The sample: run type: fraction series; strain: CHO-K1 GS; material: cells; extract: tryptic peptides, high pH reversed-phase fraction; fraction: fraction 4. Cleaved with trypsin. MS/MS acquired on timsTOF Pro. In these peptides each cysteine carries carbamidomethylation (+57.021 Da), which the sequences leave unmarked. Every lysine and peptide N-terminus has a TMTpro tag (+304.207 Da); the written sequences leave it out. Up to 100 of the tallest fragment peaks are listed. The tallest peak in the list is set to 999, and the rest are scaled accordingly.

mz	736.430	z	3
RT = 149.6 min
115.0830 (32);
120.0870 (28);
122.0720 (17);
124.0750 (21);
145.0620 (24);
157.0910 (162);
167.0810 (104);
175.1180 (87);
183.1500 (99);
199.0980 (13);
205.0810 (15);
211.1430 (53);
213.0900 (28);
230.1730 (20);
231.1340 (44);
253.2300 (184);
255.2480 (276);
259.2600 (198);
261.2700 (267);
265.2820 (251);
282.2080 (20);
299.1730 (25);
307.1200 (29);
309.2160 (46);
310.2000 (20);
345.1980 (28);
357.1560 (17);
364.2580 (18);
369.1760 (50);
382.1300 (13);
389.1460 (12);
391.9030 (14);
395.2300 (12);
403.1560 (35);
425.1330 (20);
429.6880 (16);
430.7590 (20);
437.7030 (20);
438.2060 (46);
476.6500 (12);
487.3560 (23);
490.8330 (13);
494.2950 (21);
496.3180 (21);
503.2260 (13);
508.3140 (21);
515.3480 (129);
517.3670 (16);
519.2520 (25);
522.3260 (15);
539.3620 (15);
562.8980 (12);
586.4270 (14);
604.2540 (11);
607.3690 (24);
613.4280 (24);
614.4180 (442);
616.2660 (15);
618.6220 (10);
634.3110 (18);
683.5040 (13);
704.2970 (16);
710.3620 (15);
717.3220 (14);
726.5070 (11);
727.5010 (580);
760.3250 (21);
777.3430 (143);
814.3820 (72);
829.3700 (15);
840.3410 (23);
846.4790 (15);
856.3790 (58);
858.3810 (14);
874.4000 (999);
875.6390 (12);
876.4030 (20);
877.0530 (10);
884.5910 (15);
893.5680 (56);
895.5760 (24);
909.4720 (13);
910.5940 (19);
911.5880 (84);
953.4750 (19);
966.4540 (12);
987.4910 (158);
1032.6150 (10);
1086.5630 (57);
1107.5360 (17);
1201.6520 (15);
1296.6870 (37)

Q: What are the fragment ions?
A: [(175.1180, "y1"), (519.2520, "y4"), (777.3430, "y7"), (874.4000, "y8"), (437.7030, "y8²⁺"), (987.4910, "y9"), (1086.5630, "y10"), (1296.6870, "y12"), (515.3480, "b2"), (614.4180, "b3"), (727.5010, "b4"), (911.5880, "b6"), (616.2660, "y5-NH3"), (760.3250, "y7-NH3"), (856.3790, "y8-H2O"), (893.5680, "b6-H2O"), (487.3560, "a2"), (586.4270, "a3"), (145.0620, "GS internal"), (183.1500, "LP-CO internal"), (211.1430, "LP internal"), (395.2300, "LPSP internal"), (494.2950, "PSPLV internal")]

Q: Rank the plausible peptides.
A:
* PLVLPSPLVIPGSNSQER (very high)